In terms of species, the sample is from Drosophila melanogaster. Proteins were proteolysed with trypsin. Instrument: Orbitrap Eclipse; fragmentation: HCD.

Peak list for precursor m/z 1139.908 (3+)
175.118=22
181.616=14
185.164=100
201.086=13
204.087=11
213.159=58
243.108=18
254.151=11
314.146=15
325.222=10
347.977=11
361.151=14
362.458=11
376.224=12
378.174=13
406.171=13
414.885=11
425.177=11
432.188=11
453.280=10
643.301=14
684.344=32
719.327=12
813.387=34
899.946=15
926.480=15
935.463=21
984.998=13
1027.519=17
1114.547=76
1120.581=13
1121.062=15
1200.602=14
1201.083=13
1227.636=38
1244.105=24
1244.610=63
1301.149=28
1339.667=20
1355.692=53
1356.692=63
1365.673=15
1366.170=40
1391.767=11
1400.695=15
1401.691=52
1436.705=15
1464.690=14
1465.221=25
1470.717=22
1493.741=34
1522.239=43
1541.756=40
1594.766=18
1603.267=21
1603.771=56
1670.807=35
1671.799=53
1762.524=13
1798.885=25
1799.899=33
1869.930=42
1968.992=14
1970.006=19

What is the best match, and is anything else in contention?
1) IVYGGGAAEISC[+57.0215]SLAVAKEADQLSTLEQYAFR	secure, 99%

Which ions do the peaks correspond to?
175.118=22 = y1
181.616=14 = ?
185.164=100 = a2
201.086=13 = AE internal
204.087=11 = ?
213.159=58 = b2
243.108=18 = GGGA internal
254.151=11 = ?
314.146=15 = ?
325.222=10 = ?
347.977=11 = ?
361.151=14 = ISC[+57.0215] internal
362.458=11 = ?
376.224=12 = b3
378.174=13 = ?
406.171=13 = ?
414.885=11 = ?
425.177=11 = ?
432.188=11 = C[+57.0215]SLA internal
453.280=10 = ?
643.301=14 = ?
684.344=32 = y5
719.327=12 = ?
813.387=34 = y6
899.946=15 = y15(2+)
926.480=15 = y7
935.463=21 = y16(2+)
984.998=13 = y17(2+)
1027.519=17 = y8
1114.547=76 = y9
1120.581=13 = y20(2+)
1121.062=15 = ?
1200.602=14 = y21(2+)
1201.083=13 = ?
1227.636=38 = y10
1244.105=24 = y22(2+)
1244.610=63 = y22(2+) M+1
1301.149=28 = ?
1339.667=20 = ?
1355.692=53 = y11
1356.692=63 = y11 M+1
1365.673=15 = ?
1366.170=40 = ?
1391.767=11 = ?
1400.695=15 = y25(2+)
1401.691=52 = ?
1436.705=15 = ?
1464.690=14 = ?
1465.221=25 = ?
1470.717=22 = y12
1493.741=34 = ?
1522.239=43 = ?
1541.756=40 = y13
1594.766=18 = y30-NH3(2+)
1603.267=21 = y30(2+)
1603.771=56 = y30(2+) M+1
1670.807=35 = y14
1671.799=53 = y14 M+1
1762.524=13 = ?
1798.885=25 = y15
1799.899=33 = y15 M+1
1869.930=42 = y16
1968.992=14 = y17
1970.006=19 = y17 M+1

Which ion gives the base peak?
The peak at m/z 185.164 is the ion a2, which here means the first 2 residues (IV), charge 1+, minus CO.

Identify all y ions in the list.
y1, y5, y6, y7, y8, y9, y10, y11, y12, y13, y14, y15, y16, y17, y20, y21, y22, y25 and y30.

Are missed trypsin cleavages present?
Count: 1. Location: after K18.